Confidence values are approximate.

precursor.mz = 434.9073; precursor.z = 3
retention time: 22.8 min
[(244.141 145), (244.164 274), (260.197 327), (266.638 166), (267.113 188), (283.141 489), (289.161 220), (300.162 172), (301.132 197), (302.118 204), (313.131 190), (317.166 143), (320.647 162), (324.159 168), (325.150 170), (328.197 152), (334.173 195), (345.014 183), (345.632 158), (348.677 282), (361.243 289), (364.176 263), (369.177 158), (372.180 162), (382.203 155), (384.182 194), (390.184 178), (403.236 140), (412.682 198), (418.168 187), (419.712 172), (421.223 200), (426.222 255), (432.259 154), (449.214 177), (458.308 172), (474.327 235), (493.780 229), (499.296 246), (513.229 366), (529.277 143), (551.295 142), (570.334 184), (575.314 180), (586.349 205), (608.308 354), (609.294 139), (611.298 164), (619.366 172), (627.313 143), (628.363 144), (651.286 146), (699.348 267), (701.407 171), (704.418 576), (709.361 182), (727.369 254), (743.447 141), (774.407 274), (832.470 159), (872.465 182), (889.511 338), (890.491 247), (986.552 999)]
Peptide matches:
  MGKPGQTEITLK - almost certain
Elemental formula: C56H99N15O18S
Monoisotopic mass: 1301.7013 Da
Matched intensity: 32%
Cleavages seen: 8 of 11
Precursor neutral mass: 1301.700 Da
Order not fixed by the main ion series: G2-K3, T7-E8, L11-K12
Labelled peaks: 260.197 is y2, 283.141 is int. PGQ, 317.166 is b3, 361.243 is y3, 474.327 is y4, 493.780 is y9(2+), 513.229 is int. PGQTE, 586.349 is y11(2+), 704.418 is y6, 832.470 is y7, 872.465 is y8-NH3, 889.511 is y8, 986.552 is y9

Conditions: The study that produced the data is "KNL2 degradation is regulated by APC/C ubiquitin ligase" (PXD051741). The origin of the sample is Arabidopsis thaliana. Sample details: extract: IgG bead affinity purification, in-gel tryptic digest. The peptides result from digestion with trypsin. Source instrument: maXis.